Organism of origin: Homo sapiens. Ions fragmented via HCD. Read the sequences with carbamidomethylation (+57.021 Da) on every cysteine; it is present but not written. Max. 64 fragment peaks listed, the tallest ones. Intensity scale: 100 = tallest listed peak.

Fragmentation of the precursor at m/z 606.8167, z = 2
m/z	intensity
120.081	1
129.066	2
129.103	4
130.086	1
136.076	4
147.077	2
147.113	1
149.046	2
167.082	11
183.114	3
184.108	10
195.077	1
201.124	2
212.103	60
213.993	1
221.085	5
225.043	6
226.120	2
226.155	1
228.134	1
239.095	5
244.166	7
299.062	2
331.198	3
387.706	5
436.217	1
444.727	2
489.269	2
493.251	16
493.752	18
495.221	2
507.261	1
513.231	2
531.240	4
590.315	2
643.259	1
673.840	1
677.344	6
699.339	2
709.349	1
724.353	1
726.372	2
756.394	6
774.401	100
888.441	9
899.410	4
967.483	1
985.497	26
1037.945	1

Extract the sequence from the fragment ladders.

The precursor ion (m/z 606.8167, charge 2+) has a neutral mass of 1211.619 Da.

We read the y series from the C-terminus, starting from water plus a proton (19.018):
y1 147.113: +128.095 = K
y2 244.166: +97.053 = P
y3 331.198: +87.032 = S
y5 489.269: +158.071 = a gap, perhaps A + S, or G + T
y6 590.315: +101.046 = T
y7 677.344: +87.029 = S
y8 774.401: +97.057 = P
y9 888.441: +114.040 = N
y10 985.497: +97.056 = P
End of the y ladder to MH+: 227.13 = a gap, perhaps A + R, or L/I + N, or Q + V

b ions in order from the N-terminus, measured from a proton (1.007):
b? 129.066: +128.059 = a gap, perhaps Q, or A + G
b? 228.134: +99.068 = V

That gives [gap 128.059]VPNPST[gap 158.071]SPK; these steps do not settle the rest.

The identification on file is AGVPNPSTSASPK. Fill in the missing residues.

AG accounts for the 128.059 gap (calc. 128.059).
SA accounts for the 158.071 gap (calc. 158.069).
Total: 1211.615 Da calculated, 1211.619 Da from the precursor.

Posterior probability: 0.99
Ion assignments: 129.07 -> b2, 129.10 -> y1-H2O, 130.09 -> y1-NH3, 147.11 -> y1, 184.11 -> internal-PN-CO, 212.10 -> internal-PN, 226.16 -> y2-H2O, 228.13 -> b3, 244.17 -> y2, 331.20 -> y3, 387.71 -> y8++, 436.22 -> y9-NH3++, 444.73 -> y9++, 489.27 -> y5, 493.25 -> y10++, 493.75 -> y10++ 13C, 531.24 -> internal-PSTSAS, 590.32 -> y6, 677.34 -> y7, 756.39 -> y8-H2O, 774.40 -> y8, 888.44 -> y9, 967.48 -> y10-H2O, 985.50 -> y10